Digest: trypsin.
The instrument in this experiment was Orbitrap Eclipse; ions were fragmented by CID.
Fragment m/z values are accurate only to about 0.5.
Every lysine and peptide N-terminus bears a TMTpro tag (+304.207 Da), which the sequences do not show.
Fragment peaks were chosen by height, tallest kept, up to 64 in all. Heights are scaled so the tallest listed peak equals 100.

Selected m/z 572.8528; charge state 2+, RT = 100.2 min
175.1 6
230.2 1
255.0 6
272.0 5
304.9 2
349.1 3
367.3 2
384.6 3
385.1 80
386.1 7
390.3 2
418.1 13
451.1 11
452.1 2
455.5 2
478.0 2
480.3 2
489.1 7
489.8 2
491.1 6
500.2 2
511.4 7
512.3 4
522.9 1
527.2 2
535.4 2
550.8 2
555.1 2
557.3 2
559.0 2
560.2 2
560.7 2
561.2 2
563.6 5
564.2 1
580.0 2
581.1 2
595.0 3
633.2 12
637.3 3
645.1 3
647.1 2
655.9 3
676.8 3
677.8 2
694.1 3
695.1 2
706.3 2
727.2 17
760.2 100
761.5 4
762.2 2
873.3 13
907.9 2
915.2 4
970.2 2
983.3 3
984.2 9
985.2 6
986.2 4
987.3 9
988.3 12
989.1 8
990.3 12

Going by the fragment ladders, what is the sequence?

Charge 2+ and m/z 572.8528 put the neutral mass of the precursor at 1143.691 Da.

y series, reading in from the C-terminus, initial value water plus a proton (19.018):
y1 175.1: +156.1 = R
y2 272.0: +96.9 = P
y3 385.1: +113.1 = L/I
y4 500.2: +115.1 = D
y ion 727.2: +227.0 = maybe A + R, or L/I + N, or Q + V; order not shown
Taking the last y ion from MH+ leaves 417.5 = L/I with the terminal +304.21

b series (read from the N-terminus; start 1.007, a proton):
b1 418.1: +417.1 = L/I with the terminal +304.21
b2 489.1: +71.0 = A
b ion 760.2: +271.1 = maybe D + R; order not shown
b ion 873.3: +113.1 = L/I
The whole peptide (MH+ - H2O) lies 253.4 above the last b ion, matching maybe P + R; order not shown

Across the two ladders, b 489.1 to the complement of y 500.2: 156.4 = maybe R, or G + V; order not shown

The steps fix LA<156.4>DLPR, where a mass stands for residues that they leave open. Mass does not tell L from I, so L stands for either.

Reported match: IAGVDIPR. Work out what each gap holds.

The gap of 156.4 is GV, calculated 156.090.
The peptide's calculated mass is 1143.694 Da.

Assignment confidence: confident
Matched peaks: 175.1 = y1, 255.0 = y2-NH3, 272.0 = y2, 385.1 = y3, 386.1 = y3 M+1, 418.1 = b1, 489.1 = b2, 500.2 = y4, 727.2 = y7, 760.2 = b5, 873.3 = b6